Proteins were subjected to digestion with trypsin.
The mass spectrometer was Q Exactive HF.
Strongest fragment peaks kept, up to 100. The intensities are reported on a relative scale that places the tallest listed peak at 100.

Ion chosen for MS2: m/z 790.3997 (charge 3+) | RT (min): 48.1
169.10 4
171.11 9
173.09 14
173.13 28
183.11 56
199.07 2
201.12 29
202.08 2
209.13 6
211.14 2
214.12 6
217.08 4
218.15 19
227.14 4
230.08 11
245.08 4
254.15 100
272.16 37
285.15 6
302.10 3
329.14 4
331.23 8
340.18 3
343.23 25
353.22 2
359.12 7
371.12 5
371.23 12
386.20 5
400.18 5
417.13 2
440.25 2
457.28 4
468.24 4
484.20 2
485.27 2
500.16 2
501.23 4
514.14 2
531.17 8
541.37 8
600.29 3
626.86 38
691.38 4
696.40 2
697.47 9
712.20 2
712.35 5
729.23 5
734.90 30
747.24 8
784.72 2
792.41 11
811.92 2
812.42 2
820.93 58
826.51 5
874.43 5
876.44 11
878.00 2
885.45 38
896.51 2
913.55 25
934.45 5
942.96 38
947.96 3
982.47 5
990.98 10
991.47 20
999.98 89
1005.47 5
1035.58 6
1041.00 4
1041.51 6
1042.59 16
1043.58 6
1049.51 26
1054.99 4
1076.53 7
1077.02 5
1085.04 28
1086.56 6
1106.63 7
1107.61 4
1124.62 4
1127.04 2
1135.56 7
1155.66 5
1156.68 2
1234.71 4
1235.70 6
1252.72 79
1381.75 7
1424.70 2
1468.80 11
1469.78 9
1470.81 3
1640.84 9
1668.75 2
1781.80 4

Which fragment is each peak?
218.15	y2 +AK
331.23	y3 +I
541.37	y5 +PI
697.47	y6 +R
826.51	y7 +E
913.55	y8 +S
457.28	y8^2+
1042.59	y9 +E
1155.66	y10 +L
1252.72	y11 +P
626.86	y11^2+
1381.75	y12 +E
691.38	y12^2+
1468.80	y13 +S
734.90	y13^2+
792.41	y14^2+ +D
1640.84	y15 +G
820.93	y15^2+
885.45	y16^2+ +E
942.96	y17^2+ +D
999.98	y18^2+ +N
1049.51	y19^2+ +V
1085.04	y20^2+ +A
1135.56	y21^2+ +T
201.12	b2 +VT
272.16	b3 +A
371.23	b4 +V
485.27	b5 +N
600.29	b6 +D
896.51	y8-17
1234.71	y11-18
1235.70	y11-17
811.92	y15-18^2+
812.42	y15-17^2+
876.44	y16-18^2+
934.45	y17-17^2+
990.98	y18-18^2+
991.47	y18-17^2+
1041.00	y19-17^2+
1127.04	y21-17^2+
183.11	b2-18
254.15	b3-18
353.22	b4-18
468.24	b5-17
173.13	a2
343.23	a4
784.72	precursor-17^3+
171.11	int. AV
173.09	int. TA
199.07	int. SE-18
202.08	int. ND-28
211.14	int. PL
214.12	int. VN
217.08	int. SE
230.08	int. ND
245.08	int. DE
285.15	int. AVN
302.10	int. DEG
329.14	int. VND
340.18	int. EPL
359.12	int. NDE
386.20	int. TAVN
400.18	int. AVND
417.13	int. DEGD
1041.51	y19-17^2+ isotope

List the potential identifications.
VTAVNDEGDSEPLESERPIIAK - 0.99